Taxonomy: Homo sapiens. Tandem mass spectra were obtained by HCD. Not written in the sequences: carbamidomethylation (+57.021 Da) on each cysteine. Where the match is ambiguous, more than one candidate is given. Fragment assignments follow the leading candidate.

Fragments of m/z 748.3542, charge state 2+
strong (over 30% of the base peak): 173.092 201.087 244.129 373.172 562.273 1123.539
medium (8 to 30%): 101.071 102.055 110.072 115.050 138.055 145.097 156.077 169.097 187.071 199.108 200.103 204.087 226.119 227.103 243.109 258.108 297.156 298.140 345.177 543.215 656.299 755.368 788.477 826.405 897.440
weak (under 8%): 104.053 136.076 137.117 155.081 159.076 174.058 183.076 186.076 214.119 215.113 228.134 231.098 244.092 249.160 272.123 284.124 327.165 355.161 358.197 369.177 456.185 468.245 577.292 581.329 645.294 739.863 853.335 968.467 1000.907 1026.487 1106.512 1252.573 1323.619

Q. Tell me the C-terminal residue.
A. H (histidine).

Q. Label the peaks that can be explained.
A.
y1 156.077
y4 456.185
y5 543.215
y6 656.299
y7 755.368
y8 826.405
y9 897.440
y10 1026.487
y11 1123.539
y11++ 562.273
y12 1252.573
y13 1323.619
b2 173.092
b3 244.129
b4 373.172
y11-NH3 1106.512
b2-H2O 155.081
b3-H2O 226.119
b4-H2O 355.161
a2 145.097
a4 345.177
int(GE-CO) 159.076
int(AE-H2O) 183.076
int(GE) 187.071
int(EP-CO) 199.108
int(AE) 201.087
int(EP) 227.103
int(AAE) 272.123
int(AEP) 298.140
int(AAEP) 369.177
int(PEAAV) 468.245
int(PEAAVI) 581.329
immonium E 102.055
immonium H 110.072

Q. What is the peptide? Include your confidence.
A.
1) TAAEPEAAVISNGEH | 0.99

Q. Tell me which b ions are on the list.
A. b2, b3 and b4.

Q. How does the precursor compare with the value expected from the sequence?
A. Computed m/z 748.3548, giving -0.8 ppm error.

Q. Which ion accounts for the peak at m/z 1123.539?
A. The annotation at m/z 1123.539 is y11, which stands for the last 11 residues (PEAAVISNGEH), charge 1+.